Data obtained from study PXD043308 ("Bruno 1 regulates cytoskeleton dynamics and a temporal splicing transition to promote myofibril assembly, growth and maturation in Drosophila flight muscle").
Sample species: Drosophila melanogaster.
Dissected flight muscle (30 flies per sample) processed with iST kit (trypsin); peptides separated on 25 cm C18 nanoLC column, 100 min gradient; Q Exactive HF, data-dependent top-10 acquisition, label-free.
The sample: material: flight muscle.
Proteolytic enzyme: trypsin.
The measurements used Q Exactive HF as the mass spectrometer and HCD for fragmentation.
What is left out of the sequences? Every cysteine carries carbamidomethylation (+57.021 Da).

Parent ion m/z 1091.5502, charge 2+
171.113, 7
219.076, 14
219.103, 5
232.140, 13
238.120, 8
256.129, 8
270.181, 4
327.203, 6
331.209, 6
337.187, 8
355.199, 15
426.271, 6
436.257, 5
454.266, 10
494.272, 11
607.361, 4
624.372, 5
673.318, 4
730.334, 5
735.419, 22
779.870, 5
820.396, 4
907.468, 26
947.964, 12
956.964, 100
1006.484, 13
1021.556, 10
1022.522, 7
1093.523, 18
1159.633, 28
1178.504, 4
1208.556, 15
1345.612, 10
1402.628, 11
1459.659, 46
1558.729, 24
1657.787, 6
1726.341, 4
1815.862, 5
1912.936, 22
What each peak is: y2 +GR 232.140 | y3 +V 331.209 | y4 +Y 494.272 | y5 +I 607.361 | y6 +Q 735.419 | y8 +GD 907.468 | y10 +AD 1093.523 | y11 +D 1208.556 | y12 +H 1345.612 | y12++ 673.318 | y13 +G 1402.628 | y14 +G 1459.659 | y14++ 730.334 | y15 +V 1558.729 | y15++ 779.870 | y16 +V 1657.787 | y18 +GT 1815.862 | y19 +P 1912.936 | y19++ 956.964 | y20++ +V 1006.484 | b2 +GI 171.113 | b3 +V 270.181 | b7 624.372 | y16-H2O++ 820.396 | y19-H2O++ 947.964 | internal-PGT-H2O 238.120 | internal-PGT 256.129 | internal-VPGT 355.199 | internal-PGTVV 454.266
Proposed peptide: GIVPGTVVGGHDADGDQIYVGR
Assignment confidence: 0.99
Modifications: none; Precursor error: +2.0 ppm; Share of listed intensity explained: 82%; Bonds covered: 16 of 21; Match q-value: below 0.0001; Protein match: RE03883p (Dmel\CG13321, Q7JZZ3); Species: Drosophila melanogaster